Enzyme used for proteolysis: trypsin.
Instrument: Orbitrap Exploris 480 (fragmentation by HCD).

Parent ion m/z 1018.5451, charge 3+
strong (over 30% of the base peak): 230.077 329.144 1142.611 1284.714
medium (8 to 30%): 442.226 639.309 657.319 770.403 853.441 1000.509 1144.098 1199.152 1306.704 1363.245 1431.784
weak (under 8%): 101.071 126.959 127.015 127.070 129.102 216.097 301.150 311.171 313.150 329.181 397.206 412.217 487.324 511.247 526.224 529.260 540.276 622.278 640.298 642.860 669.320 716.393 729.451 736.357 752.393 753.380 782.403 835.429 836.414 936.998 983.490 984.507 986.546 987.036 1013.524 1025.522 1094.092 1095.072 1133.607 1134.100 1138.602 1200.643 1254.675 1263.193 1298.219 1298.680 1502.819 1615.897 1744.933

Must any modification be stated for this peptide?
No, nothing to report.

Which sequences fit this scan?
DNVISQIPSQVQELAFPGSAKDIENLIK
Confidence: 99%

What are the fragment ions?
y4 (487.32), y6 (729.45), y12 (1284.71), y12++ (642.86), y13 (1431.78), y13++ (716.39), y14 (1502.82), y15 (1615.90), y16 (1744.93), y17++ (937.00), y18++ (986.55), y20++ (1094.09), y21++ (1142.61), y22++ (1199.15), y23++ (1263.19), y24++ (1306.70), y25++ (1363.25), b2 (230.08), b3 (329.14), b4 (442.23), b5 (529.26), b6 (657.32), b7 (770.40), y1-H2O (129.10), y21-H2O++ (1133.61), y21-NH3++ (1134.10), y23-NH3++ (1254.68), b5-H2O (511.25), b6-H2O (639.31), b6-NH3 (640.30), b7-H2O (752.39), b7-NH3 (753.38), a3 (301.15), internal SQ (216.10), internal ISQ-H2O (311.17), internal PSQ (313.15), internal ISQ (329.18), internal PSQV (412.22), internal PSQVQ (540.28), internal PSQVQE (669.32), immonium Q (101.07)

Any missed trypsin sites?
The sequence shows 1: after K21.